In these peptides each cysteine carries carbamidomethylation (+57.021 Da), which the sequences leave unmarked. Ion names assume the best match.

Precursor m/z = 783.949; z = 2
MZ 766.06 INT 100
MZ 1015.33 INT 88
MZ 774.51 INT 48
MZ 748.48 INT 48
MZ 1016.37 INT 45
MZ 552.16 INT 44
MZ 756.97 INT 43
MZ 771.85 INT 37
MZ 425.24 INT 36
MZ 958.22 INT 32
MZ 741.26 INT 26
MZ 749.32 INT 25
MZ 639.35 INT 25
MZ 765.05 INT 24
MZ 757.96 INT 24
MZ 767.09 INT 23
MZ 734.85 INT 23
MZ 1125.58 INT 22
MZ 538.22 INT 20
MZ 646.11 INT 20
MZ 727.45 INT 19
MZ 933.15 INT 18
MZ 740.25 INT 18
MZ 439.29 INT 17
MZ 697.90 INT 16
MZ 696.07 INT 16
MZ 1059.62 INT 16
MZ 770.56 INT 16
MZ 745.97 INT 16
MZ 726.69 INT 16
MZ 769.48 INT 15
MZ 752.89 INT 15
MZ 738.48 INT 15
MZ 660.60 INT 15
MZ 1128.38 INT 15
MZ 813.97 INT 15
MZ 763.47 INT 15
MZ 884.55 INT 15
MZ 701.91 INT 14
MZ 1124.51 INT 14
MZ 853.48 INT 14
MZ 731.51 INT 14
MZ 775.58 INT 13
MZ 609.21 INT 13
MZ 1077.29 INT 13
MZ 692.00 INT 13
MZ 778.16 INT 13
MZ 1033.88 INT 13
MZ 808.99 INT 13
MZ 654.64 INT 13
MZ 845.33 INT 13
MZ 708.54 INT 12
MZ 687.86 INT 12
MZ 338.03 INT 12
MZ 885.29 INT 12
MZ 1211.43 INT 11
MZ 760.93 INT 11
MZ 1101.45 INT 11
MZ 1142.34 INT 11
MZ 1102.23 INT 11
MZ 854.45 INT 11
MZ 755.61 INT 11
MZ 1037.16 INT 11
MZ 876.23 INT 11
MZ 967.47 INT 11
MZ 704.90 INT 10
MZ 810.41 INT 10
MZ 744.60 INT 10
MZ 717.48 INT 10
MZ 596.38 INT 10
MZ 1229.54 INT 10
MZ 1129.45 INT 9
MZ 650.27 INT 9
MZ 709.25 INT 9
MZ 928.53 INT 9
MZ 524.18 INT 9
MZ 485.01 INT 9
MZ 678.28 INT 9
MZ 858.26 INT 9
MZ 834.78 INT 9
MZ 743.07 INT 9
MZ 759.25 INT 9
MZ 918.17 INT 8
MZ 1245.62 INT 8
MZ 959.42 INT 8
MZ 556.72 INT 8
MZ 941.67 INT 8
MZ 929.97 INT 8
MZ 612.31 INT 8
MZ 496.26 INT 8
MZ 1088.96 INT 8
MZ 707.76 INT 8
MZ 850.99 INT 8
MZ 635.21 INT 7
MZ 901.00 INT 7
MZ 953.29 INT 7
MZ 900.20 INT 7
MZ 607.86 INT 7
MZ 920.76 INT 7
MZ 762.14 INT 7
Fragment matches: y2 = 338.03 | y3 = 425.24 | b4 = 439.29 | y4 = 538.22 | b5 = 552.16 | b6 = 609.21 | y11-H2O^2+ = 612.31 | y5 = 639.35 | b7-H2O or y12^2+ = 678.28 | y13^2+ = 727.45 | y6 = 740.25 | precursor-H2O^2+ = 774.51 | b9 = 928.53 | y8 = 958.22 | y9 = 1015.33 | y9 M+1 = 1016.37 | b11-H2O = 1124.51 | y10 = 1128.38 | y10 M+1 = 1129.45 | b12 = 1229.54
Hits:
1) LVILLGSMTTISYR - 0.99
Calculated monoisotopic mass: 1565.8851 Da
Matched intensity: 29%
Cleavages seen: 9 of 13
Neutral mass: 1565.883 Da
Order taken from the database: V2-L4, S7-M8, Y13-R14

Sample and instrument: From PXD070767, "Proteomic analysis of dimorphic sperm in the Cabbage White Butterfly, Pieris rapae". Taxon: Pieris rapae rapae. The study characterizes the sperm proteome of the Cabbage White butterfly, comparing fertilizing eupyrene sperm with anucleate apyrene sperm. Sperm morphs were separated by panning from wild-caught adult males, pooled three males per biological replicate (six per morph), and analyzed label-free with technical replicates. Sample conditions: health: wild-caught adult male. Digestion: trypsin. These are CID spectra acquired on Orbitrap Fusion Lumos. Low-resolution MS/MS; allow 0.5 m/z on fragment masses.